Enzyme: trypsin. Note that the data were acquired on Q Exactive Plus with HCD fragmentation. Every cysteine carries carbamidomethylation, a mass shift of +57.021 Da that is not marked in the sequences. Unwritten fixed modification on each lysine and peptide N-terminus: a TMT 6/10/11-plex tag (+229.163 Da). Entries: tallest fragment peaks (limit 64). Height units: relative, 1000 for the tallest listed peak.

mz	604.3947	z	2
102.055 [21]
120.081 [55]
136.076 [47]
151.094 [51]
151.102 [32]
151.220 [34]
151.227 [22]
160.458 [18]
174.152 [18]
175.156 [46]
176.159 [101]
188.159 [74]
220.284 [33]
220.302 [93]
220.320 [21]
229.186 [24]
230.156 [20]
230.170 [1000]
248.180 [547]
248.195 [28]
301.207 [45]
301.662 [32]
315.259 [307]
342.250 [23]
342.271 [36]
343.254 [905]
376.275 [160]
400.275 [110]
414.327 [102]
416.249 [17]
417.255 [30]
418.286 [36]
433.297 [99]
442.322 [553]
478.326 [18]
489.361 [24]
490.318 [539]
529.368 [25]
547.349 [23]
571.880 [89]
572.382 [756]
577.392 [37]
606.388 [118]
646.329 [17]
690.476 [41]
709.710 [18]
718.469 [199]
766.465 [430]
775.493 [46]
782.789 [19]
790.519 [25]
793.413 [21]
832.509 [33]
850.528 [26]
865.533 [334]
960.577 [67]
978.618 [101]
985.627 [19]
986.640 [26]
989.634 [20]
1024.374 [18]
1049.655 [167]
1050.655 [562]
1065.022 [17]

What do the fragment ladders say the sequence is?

The 2+ precursor at m/z 604.3947 corresponds to a neutral mass of 1206.775 Da.

y ladder from the C-terminus, baseline water + proton = 19.018:
y1 376.275: +357.257 = K(+229.16)
y2 433.297: +57.022 = G
y3 490.318: +57.021 = G
y5 766.465: +276.147 = possibly L/I + Y (order not shown)
y6 865.533: +99.068 = V
The whole peptide (MH+) lies 342.25 above the last y ion, matching L/I with the terminal +229.16

Series: b; read from: N-terminus; start: a proton (1.007):
b1 343.254: +342.247 = L/I with the terminal +229.16
b2 442.322: +99.068 = V
b4 718.469: +276.147 = possibly L/I + Y (order not shown)
b5 775.493: +57.024 = G
b6 832.509: +57.016 = G
From the last b ion up to MH+ less water: 357.26 = K(+229.16)

That gives LV[gap 276.147]GGK; these steps do not settle the rest. Mass does not tell L from I, so L stands for either.

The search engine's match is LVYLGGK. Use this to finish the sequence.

276.147 = YL (calculated 276.147)
Total: 1206.774 Da calculated, 1206.775 Da from the precursor.

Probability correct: 0.90
Fragment annotation: immonium Y at 136.076; cleaved tag at 230.170; a1 at 315.259; b1 at 343.254; y1 at 376.275; a2 at 414.327; y2 at 433.297; b2 at 442.322; y3 at 490.318; a3 at 577.392; a4 at 690.476; b4 at 718.469; y5 at 766.465; b5 at 775.493; b6 at 832.509; y6 at 865.533